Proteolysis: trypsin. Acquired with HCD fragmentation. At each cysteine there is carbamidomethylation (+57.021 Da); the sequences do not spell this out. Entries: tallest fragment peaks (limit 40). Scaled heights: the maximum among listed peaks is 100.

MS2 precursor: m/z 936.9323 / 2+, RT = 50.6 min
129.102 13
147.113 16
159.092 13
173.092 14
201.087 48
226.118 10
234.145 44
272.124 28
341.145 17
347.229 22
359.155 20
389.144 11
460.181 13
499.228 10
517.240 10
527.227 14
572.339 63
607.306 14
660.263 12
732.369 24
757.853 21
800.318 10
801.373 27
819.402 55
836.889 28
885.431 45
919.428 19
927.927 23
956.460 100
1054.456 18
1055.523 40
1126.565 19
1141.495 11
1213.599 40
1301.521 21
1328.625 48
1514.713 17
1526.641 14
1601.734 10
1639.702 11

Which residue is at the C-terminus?
Lysine, symbol K.

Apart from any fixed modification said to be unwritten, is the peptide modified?
The answer is no.

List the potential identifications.
AEASWDSAVHSCPQLSK
Match probability: 99%
Competing matches: none found

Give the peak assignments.
- y(1)-18, 129.102
- y(1), 147.113
- W immonium, 159.092
- a(2), 173.092
- b(2), 201.087
- internal PQ, 226.118
- y(2), 234.145
- b(3), 272.124
- b(4)-18, 341.145
- y(3), 347.229
- b(4), 359.155
- internal SWD, 389.144
- internal ASWD, 460.181
- b(5)-18, 527.227
- y(5), 572.339
- y(11)^2, 607.306
- b(6), 660.263
- y(6), 732.369
- y(13)^2, 757.853
- b(8)-18, 800.318
- y(14)^2, 801.373
- y(7), 819.402
- y(15)^2, 836.889
- p-18^2, 927.927
- y(8), 956.460
- b(10), 1054.456
- y(9), 1055.523
- y(10), 1126.565
- b(11), 1141.495
- y(11), 1213.599
- b(12), 1301.521
- y(12), 1328.625
- y(13), 1514.713
- b(14), 1526.641
- y(14), 1601.734
- b(15), 1639.702

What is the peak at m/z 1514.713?
It is y(13) at m/z 1514.713: the last 13 residues (WDSAVHSCPQLSK), charge 1+.

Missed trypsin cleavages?
Count: 0.

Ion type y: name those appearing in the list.
y1, y2, y3, y5, y6, y7, y8, y9, y10, y11, y12, y13, y14 and y15.

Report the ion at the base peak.
m/z 956.460 corresponds to y(8), i.e. the last 8 residues (HSCPQLSK), charge 1+.